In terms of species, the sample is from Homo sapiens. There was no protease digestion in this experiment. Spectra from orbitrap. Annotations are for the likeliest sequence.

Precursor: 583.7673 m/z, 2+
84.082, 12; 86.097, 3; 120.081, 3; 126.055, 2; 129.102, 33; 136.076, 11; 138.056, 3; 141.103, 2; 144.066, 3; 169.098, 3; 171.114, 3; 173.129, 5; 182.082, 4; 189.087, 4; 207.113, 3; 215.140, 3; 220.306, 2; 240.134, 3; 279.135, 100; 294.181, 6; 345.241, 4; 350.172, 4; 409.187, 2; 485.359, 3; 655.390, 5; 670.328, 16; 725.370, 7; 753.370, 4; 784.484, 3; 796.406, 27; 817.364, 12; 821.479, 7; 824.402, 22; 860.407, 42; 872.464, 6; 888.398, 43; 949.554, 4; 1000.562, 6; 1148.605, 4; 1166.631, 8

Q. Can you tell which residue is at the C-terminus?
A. Tyrosine (Y).

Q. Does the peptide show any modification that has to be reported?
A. Yes, the following: oxidation on M7.

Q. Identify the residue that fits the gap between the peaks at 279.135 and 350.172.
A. Delta = 71.037; match: alanine (A) (residue mass 71.037).

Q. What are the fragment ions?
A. 182.082 -> y(1) +Y, 279.135 -> y(2) +P, 350.172 -> y(3) +A, 171.114 -> b(2) +AV, 670.328 -> b(6), 817.364 -> b(7) +M(+15.99), 409.187 -> b(7)++, 888.398 -> b(8) +A, 753.370 -> b(7)-CH4SO, 824.402 -> b(8)-CH4SO, 860.407 -> a(8), 141.103 -> AP-CO internal, 169.098 -> AP internal, 136.076 -> imm(Y)

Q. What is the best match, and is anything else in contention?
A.
- AVRDNNM(+15.99)APY: 99%

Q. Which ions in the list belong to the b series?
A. b2, b6, b7 and b8.

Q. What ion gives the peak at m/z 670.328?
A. The signal at m/z 670.328 is annotated b(6): the first 6 residues (AVRDNN), charge 1+.

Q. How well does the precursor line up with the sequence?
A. The expected m/z is 583.7666, making the error +1.2 ppm.